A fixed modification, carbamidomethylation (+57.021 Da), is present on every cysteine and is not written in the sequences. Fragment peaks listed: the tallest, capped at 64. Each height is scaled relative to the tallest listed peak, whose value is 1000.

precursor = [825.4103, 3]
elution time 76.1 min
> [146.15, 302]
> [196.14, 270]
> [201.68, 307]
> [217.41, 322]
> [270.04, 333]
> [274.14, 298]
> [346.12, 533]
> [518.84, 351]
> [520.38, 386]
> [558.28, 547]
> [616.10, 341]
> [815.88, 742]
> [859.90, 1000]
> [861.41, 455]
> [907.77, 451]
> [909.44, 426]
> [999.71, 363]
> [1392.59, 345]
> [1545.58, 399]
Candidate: LSEEVVVAPNQESGMK[+114.0429]TADSLR - low, 60%
Neutral mass: 2473.209 Da
Identified fragments:
> [146.15, 302] [unknown]
> [196.14, 270] [unknown]
> [201.68, 307] [unknown]
> [217.41, 322] [unknown]
> [270.04, 333] [unknown]
> [274.14, 298] [unknown]
> [346.12, 533] [internal SEE]
> [518.84, 351] [unknown]
> [520.38, 386] [unknown]
> [558.28, 547] [b5]
> [616.10, 341] [unknown]
> [815.88, 742] [y14-NH3^2+]
> [859.90, 1000] [y15^2+]
> [861.41, 455] [unknown]
> [907.77, 451] [unknown]
> [909.44, 426] [y16^2+]
> [999.71, 363] [unknown]
> [1392.59, 345] [unknown]
> [1545.58, 399] [unknown]

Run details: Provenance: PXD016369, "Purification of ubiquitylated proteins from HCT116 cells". Source species: Homo sapiens. Conditions of this sample: strain: HCT116; material: cells; health: colon carcinoma; treatment: untreated; dose: 0 M; time: 0 min; extract: di-Gly peptide enrichment of TUBE-captured ubiquitylated proteins. Cleavage enzyme: trypsin. The instrument in this experiment was Q Exactive.